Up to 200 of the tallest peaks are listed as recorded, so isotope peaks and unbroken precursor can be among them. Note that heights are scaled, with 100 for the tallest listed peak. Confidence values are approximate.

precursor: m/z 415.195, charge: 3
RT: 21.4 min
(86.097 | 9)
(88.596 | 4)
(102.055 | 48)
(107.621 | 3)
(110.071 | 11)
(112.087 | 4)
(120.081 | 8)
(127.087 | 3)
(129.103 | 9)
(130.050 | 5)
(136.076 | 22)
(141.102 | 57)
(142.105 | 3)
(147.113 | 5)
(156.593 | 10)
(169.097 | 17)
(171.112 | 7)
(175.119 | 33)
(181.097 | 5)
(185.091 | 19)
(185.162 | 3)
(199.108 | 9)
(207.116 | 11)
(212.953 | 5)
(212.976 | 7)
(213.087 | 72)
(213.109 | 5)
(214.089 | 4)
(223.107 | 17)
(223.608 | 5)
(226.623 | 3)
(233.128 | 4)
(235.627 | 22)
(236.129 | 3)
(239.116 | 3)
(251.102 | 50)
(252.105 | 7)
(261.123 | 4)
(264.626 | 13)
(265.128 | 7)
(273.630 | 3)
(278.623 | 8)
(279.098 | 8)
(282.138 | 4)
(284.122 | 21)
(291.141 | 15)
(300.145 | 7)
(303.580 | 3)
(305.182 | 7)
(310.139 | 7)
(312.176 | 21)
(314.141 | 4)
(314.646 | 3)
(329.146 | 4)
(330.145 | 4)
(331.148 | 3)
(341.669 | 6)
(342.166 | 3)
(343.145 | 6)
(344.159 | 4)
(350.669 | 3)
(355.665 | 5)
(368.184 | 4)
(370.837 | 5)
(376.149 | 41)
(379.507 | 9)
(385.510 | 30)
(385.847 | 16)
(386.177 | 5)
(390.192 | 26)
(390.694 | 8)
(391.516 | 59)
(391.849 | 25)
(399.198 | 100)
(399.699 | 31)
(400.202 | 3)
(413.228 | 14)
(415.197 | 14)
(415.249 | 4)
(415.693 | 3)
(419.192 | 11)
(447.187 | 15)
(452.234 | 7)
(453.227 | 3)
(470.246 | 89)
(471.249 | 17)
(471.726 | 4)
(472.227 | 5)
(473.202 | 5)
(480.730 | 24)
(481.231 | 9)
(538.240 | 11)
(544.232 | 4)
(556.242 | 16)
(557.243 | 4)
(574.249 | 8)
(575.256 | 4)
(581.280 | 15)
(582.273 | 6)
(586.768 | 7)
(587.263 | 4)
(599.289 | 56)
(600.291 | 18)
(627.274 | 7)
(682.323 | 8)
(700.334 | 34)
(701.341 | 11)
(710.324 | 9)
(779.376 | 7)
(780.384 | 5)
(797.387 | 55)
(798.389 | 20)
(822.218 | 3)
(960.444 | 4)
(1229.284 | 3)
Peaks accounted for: y1 +R (175.119); y2 +H (312.176); y2(2+) (156.593); y3 +T (413.228); y3(2+) (207.116); y4 +G (470.246); y4(2+) (235.627); y5 +E (599.289); y5(2+) (300.145); y6 +T (700.334); y6(2+) (350.669); y7 +P (797.387); y7(2+) (399.198); y8 +Y (960.444); y8(2+) (480.730); y9(2+) +D (538.240); y10(2+) +P (586.768); y10(3+) (391.516); b2 +AP (169.097); b3 +D (284.122); b4 +Y (447.187); b5 +P (544.232); y4-H2O (452.234); y4-H2O(2+) (226.623); y5-H2O (581.280); y5-H2O(2+) (291.141); y6-H2O (682.323); y6-H2O(2+) (341.669); y7-H2O (779.376); y7-H2O(2+) (390.192); y8-H2O(2+) (471.726); b6-H2O (627.274); a2 (141.102); a4 (419.192); parent(3+) (415.197); internal PT-CO (171.112); internal PT-H2O (181.097); internal PD-CO (185.091); internal PT (199.108); internal PD (213.087); internal YP-CO (233.128); internal DY-CO (251.102); internal YP (261.123); internal DY (279.098); internal PDY (376.149); internal PDYP (473.202); internal PDYPT (574.249); immonium E (102.055); immonium H (110.071); immonium R-NH3 (112.087); immonium Y (136.076); a2+i (142.105); internal PD+i (214.089); y4(2+)+i (236.129); internal DY-CO+i (252.105); y7-H2O(2+)+i (390.694); y10(3+)+i (391.849); y7(2+)+i (399.699); y7(2+)+2i (400.202); y4+i (471.249); y8-H2O(2+)+i (472.227); y8(2+)+i (481.231); internal PDYPT+i (575.256); y5+i (600.291); y6+i (701.341); y7-H2O+i (780.384); y7+i (798.389)
Suggested sequence: APDYPTEGTHR [0.99]
Calculated monoisotopic mass: 1242.5629 Da | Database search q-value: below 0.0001 | Protein: NIF3-like protein 1 (NIF3L1, Q05B89) | Residues: 158-168 | Organism: Bos taurus | Observed mass: 1242.563 Da | Residues whose order the peaks leave open: none

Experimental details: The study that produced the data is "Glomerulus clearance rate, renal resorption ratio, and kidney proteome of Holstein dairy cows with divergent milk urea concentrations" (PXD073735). Derived from Bos taurus. Proteins were digested with trypsin. The instrument was Q Exactive HF.